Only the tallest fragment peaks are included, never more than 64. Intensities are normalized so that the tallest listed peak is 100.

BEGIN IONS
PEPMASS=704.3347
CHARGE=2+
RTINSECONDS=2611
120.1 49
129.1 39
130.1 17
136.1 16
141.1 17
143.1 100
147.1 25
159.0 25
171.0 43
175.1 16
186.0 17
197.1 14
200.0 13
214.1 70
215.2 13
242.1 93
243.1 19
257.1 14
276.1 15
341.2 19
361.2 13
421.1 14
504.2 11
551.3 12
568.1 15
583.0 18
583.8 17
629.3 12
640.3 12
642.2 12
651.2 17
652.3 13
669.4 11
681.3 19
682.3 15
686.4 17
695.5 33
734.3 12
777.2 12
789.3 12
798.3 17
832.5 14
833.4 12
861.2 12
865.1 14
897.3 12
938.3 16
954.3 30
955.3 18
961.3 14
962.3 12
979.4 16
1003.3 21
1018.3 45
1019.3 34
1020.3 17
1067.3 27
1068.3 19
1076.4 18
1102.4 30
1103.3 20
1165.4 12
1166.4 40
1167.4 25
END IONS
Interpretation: [Carbamidomethyl]-LAVEEQLM[Oxidation]NC[Carbamidomethyl]K (0.80) or another sequence or form (0.20)
Fragment annotation: 129.1 = y1-H2O | 143.1 = a1 | 147.1 = y1 | 171.0 = b1 | 214.1 = a2 | 242.1 = b2 | 341.2 = b3 | 421.1 = y3 | 568.1 = y4 | 583.8 = y9++ | 681.3 = y5 | 695.5 = precursor-H2O++ | 938.3 = y7 | 1067.3 = y8 | 1068.3 = y8 iso1 | 1166.4 = y9 | 1167.4 = y9 iso1

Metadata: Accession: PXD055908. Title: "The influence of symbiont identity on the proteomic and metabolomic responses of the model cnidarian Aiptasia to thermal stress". Material from Exaiptasia diaphana was analysed. Sample conditions: material: host tissue fraction (symbionts removed). Cleavage enzyme: trypsin. Run on Orbitrap Fusion Lumos, fragmented with HCD. Fragment masses are of low resolution, good to about 0.5 m/z.